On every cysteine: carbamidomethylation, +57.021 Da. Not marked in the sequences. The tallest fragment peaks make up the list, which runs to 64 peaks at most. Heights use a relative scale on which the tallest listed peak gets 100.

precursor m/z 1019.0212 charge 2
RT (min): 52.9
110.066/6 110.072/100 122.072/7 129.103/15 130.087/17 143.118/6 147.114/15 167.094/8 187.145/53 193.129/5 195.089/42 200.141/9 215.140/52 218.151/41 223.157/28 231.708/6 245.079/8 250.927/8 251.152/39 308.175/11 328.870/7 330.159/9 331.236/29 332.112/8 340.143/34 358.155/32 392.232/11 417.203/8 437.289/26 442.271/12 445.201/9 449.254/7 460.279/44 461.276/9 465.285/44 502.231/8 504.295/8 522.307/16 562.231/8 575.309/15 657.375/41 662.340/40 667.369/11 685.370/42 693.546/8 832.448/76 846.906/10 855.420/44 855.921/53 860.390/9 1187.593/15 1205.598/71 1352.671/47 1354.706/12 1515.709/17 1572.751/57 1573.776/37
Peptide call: TLIHGYFGSTQGLSDELAK
Est. probability: 99%
Elemental formula: C91H141N23O30 | Calculated mass: 2036.0215 Da | Source protein: Exocyst complex component 3 (EXOC3, O60645) | Species: Homo sapiens | Measured neutral mass: 2036.028 Da | Residues the ladder does not order: T1-L2, G8-Q11, G12-L13
Interpreted peaks: {"147.114": "y1", "218.151": "y2", "331.236": "y3", "460.279": "y4", "575.309": "y5", "662.340": "y6", "1352.671": "y13", "1572.751": "y15", "855.420": "y16^2", "215.140": "b2", "465.285": "b4", "522.307": "b5", "685.370": "b6", "832.448": "b7", "1205.598": "b11", "129.103": "y1-H2O", "130.087": "y1-NH3", "200.141": "y2-H2O", "442.271": "y4-H2O", "846.906": "y16-NH3^2", "504.295": "b5-H2O", "1187.593": "b11-H2O", "187.145": "a2", "437.289": "a4", "657.375": "a6", "167.094": "int(HG-CO)", "195.089": "int(HG)", "223.157": "int(IH-CO)", "245.079": "int(DE)", "251.152": "int(IH)", "308.175": "int(IHG)", "332.112": "int(SDE)", "358.155": "int(HGY)", "110.072": "imm. H", "855.921": "y16^2+i"}

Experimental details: Origin (species): Homo sapiens. Dissociation method: HCD.